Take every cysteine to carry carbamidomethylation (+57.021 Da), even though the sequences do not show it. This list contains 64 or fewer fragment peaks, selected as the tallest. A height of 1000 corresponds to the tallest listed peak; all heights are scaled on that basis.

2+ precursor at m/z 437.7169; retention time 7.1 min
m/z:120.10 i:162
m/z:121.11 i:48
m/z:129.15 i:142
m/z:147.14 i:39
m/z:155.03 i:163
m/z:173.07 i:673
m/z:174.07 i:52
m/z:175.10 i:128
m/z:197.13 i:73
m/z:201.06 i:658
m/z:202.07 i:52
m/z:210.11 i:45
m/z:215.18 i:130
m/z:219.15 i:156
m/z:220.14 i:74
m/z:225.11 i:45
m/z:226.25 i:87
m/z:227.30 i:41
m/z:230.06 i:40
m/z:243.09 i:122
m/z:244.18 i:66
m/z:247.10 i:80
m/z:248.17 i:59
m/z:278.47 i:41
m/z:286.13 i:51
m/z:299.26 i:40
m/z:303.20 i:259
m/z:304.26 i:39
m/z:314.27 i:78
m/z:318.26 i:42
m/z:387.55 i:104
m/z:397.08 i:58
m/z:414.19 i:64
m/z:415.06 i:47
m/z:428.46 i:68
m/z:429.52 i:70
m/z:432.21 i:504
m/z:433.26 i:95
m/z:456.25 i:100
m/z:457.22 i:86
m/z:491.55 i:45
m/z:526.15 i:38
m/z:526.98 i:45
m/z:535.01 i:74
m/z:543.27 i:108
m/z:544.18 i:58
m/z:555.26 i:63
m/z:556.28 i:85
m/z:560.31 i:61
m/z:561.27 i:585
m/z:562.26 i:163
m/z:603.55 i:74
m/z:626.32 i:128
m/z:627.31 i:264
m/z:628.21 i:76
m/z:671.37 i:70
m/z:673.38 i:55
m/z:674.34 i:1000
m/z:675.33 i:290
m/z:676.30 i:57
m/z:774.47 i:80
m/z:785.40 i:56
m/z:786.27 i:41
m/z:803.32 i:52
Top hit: AELQ[+0.9840]EGAR
Certainty: fairly high
Runners-up: none close
Modified residues: deamidation on Q4
Explained intensity: 57%
Protein's organism: Homo sapiens
Residues whose order the peaks leave open: G6-A7
Peaks accounted for: {"674.34": "y6", "173.07": "a2", "201.06": "b2", "561.27": "y5", "432.21": "y4", "675.33": "y6 iso1", "303.20": "y3", "562.26": "y5 iso1", "175.10": "y1", "543.27": "y5-H2O", "433.26": "y4 iso1", "314.27": "b3", "414.19": "y4-H2O", "555.26": "b5-NH3", "785.40": "y7-H2O", "803.32": "y7"}

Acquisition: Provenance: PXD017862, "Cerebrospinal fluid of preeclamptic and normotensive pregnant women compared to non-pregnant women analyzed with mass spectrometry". The sample analysed here came from Homo sapiens. The study asks whether pregnancy-related proteins in cerebrospinal fluid are associated with preeclampsia. CSF collected at spinal anesthesia from preeclamptic women, normotensive pregnant women and non-pregnant women was compared by label-free proteomics. Recorded for this sample: material: cerebrospinal fluid. The protein sample was treated with trypsin for digestion. Peptides were fragmented with HCD and the spectra were recorded on Orbitrap Fusion Lumos. Fragments were measured at unit resolution, so match them within 0.5 m/z.